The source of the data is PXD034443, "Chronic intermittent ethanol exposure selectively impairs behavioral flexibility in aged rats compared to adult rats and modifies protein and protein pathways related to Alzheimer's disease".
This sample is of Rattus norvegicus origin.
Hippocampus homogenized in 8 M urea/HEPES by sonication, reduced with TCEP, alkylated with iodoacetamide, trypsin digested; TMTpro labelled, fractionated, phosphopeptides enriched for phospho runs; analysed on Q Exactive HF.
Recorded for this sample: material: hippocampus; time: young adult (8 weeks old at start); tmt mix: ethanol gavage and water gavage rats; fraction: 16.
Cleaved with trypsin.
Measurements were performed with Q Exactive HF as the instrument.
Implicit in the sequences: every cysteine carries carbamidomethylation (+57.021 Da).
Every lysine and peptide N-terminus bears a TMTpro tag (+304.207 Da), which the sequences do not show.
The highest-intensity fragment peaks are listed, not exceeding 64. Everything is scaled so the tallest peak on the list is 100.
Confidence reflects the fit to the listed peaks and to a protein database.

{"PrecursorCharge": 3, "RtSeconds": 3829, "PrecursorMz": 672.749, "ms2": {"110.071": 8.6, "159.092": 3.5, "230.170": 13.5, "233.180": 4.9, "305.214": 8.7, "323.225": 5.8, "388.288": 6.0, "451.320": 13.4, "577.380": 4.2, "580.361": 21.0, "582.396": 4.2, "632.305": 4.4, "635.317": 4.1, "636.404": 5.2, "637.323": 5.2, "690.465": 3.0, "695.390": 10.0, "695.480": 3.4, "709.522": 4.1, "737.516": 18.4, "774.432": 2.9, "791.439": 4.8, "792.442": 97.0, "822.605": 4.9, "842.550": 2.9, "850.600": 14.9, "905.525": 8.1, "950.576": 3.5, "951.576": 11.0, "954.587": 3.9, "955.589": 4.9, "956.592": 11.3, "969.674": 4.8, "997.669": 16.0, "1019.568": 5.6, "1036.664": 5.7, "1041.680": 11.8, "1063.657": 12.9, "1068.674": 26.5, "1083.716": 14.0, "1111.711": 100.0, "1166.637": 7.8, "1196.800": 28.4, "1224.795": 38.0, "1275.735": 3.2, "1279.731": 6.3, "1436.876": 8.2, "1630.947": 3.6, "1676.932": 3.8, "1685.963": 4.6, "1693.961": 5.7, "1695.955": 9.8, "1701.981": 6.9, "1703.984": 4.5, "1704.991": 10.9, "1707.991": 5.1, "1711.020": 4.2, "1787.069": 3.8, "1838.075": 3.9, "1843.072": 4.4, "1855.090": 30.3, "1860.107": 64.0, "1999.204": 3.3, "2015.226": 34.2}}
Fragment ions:
1111.71  b4
792.44  y4
1224.80  b5
1196.80  a5
580.36  y2
737.52  b1
997.67  b3
850.60  b2
1083.72  a4
451.32  y1
695.39  y3
305.21  whole tag
1436.88  b7
905.53  y5
1166.64  y7
1279.73  y8
1019.57  y6
822.61  a2
969.67  a3
709.52  a1
774.43  y4-H2O
Potential peptides:
#1 KIFNIPDEK (very high)
Chemical formula: C75[13C]21H157N15[15N]6O24 | Monoisotopic mass: 2015.2237 Da | Share of listed intensity explained: 53% | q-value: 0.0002 | From protein: Ubiquitin carboxyl-terminal hydrolase 15 (Usp15, Q9R085) | Location: 167-175 | Organism: Rattus norvegicus | Precursor neutral mass: 2015.225 Da | Residues whose order the peaks leave open: none